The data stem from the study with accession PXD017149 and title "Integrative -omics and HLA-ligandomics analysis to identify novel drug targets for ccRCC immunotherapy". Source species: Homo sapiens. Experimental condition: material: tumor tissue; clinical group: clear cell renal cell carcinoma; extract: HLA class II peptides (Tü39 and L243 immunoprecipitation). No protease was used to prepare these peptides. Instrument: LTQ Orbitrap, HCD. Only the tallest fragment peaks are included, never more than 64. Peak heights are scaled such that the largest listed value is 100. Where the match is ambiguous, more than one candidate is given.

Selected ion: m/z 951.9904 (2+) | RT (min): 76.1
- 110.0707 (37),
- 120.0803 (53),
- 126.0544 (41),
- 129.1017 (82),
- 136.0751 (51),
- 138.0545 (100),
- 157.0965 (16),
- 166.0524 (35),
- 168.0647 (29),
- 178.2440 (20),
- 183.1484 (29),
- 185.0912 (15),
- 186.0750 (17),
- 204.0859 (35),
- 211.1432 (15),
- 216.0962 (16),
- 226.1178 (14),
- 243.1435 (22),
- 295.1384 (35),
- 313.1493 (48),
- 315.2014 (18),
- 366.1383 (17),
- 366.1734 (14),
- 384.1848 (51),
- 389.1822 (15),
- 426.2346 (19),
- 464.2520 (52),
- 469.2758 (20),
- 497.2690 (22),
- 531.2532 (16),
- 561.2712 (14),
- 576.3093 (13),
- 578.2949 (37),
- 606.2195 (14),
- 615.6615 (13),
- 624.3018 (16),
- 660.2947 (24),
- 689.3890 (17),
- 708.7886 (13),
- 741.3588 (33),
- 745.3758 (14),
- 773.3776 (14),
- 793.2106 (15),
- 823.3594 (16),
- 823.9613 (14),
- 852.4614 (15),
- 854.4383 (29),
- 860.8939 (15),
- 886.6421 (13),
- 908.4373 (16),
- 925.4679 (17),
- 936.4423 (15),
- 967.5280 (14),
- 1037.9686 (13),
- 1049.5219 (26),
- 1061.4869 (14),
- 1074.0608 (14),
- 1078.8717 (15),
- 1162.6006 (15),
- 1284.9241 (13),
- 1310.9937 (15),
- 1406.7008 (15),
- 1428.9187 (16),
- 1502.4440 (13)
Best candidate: LPSQAFEYILYNKGIM[Oxidation] (almost certain)
Modifications: oxidation on M16 | Theoretical neutral mass: 1901.9597 Da | Intensity explained: 45% | Bond coverage: 10 of 15 | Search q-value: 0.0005 | Protein's organism: Homo sapiens
Ion assignments: 120.0803 imm. F | 136.0751 imm. Y | 166.0524 y1 | 183.1484 a2 | 211.1432 b2 | 295.1384 internal PSQ-H2O | 313.1493 internal PSQ | 384.1848 internal PSQA | 426.2346 b4 | 464.2520 y4 | 469.2758 a5 | 497.2690 b5 | 531.2532 internal PSQAF | 561.2712 y5-NH3 | 578.2949 y5 | 660.2947 internal PSQAFE | 741.3588 y6 | 773.3776 b7 | 854.4383 y7 | 936.4423 b8 | 967.5280 y8 | 1049.5219 b9 | 1162.6006 b10 | 1406.7008 y11